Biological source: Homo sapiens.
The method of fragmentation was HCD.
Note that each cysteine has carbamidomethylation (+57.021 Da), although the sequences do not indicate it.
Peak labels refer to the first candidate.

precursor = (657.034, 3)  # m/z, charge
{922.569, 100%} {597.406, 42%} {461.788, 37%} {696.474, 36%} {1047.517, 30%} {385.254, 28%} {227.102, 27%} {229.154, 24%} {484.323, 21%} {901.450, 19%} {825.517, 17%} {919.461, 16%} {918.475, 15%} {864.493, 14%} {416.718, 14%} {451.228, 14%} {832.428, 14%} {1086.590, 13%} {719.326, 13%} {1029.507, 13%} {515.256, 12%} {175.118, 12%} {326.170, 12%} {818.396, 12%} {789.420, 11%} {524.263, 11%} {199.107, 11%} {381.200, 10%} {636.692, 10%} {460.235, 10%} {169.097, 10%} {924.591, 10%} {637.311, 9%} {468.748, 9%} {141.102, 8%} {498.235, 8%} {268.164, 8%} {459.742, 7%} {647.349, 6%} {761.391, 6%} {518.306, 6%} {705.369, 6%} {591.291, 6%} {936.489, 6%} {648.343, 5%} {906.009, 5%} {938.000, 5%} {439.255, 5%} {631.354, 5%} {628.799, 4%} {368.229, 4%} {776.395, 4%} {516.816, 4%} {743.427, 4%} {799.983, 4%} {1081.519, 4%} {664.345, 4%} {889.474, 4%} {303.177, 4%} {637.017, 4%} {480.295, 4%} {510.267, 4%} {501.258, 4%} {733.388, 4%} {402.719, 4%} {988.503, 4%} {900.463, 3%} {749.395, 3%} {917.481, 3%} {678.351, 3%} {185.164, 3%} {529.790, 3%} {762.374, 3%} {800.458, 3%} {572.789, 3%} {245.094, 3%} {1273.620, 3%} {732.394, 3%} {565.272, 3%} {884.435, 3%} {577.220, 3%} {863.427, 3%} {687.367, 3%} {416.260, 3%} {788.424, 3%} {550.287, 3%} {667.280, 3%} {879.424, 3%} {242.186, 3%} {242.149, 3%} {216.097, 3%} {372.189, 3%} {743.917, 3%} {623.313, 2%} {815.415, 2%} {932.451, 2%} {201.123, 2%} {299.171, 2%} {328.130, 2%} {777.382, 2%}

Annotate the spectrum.
ion	m/z
a2	141.102
b2	169.097
y1	175.118
int(PE-CO)	199.107
int(SQ)	216.097
int(PE)	227.102
b3	268.164
int(PEV)	326.170
y3-NH3	368.229
b7++	381.200
y3	385.254
b8++	416.718
int(PEVL)	439.255
b9-H2O++	451.228
b9++	460.235
y8++	461.788
y4	484.323
b10-H2O++	515.256
y9-H2O++	516.816
b5	518.306
b10++	524.263
b11++	572.789
y5	597.406
b12-NH3++	628.799
b12++	637.311
b6	647.349
y6	696.474
b7	761.391
y7	825.517
b8	832.428
b17-NH3++	889.474
b9-H2O	901.450
b9	919.461
y8	922.569
b10-H2O	1029.507
b10	1047.517
b12	1273.620

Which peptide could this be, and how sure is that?
1) PAVIHENASQPEVLVPIR: confident

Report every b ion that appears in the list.
b2, b3, b5, b6, b7, b8, b9, b10, b11 and b12.

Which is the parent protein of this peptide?
SWI/SNF-related matrix-associated actin-dependent regulator of chromatin subfamily B member 1 (SMARCB1, Q12824), residues 173 to 190.

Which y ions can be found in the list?
y1, y3, y4, y5, y6, y7 and y8.

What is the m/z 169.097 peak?
m/z 169.097 is assigned as b2, that is, the first 2 residues (PA), charge 1+.